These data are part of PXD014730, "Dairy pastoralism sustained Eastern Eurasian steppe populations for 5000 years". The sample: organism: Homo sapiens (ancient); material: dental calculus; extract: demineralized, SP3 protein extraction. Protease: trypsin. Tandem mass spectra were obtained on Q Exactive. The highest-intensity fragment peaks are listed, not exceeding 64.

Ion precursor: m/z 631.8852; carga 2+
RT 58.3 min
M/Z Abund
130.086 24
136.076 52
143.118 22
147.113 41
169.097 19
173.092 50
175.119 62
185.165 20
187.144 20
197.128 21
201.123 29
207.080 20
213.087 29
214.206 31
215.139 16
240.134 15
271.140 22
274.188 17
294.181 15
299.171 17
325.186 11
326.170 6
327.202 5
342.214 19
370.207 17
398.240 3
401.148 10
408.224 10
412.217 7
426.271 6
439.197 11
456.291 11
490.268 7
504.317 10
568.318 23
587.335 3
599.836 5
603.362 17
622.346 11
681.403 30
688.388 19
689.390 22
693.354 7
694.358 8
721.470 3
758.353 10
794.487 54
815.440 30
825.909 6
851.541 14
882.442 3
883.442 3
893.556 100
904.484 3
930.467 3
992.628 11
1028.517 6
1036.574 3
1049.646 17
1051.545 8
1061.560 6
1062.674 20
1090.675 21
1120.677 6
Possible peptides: {"AAAGVVLLRPAAPG": "99%"}
PTMs: none | Molecular formula: C57H99N17O15 | Theoretical neutral mass: 1261.7507 Da | Mass error: +4.1 ppm | Intensity explained: 40% | Bonds covered: 9 of 13 | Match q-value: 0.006 | Observed mass: 1261.756 Da | Residues the ladder does not order: P10-A12, P13-G14
Assigned peaks:
173.092 y2
240.134 PAA internal
271.140 b4
299.171 AAGV internal
327.202 AGVV internal
342.214 a5
370.207 b5
412.217 y5
426.271 b9^2
568.318 y6
681.403 y7
794.487 y8
851.541 b9
893.556 y9
992.628 y10
1049.646 y11
1062.674 a12
1090.675 b12
1120.677 y12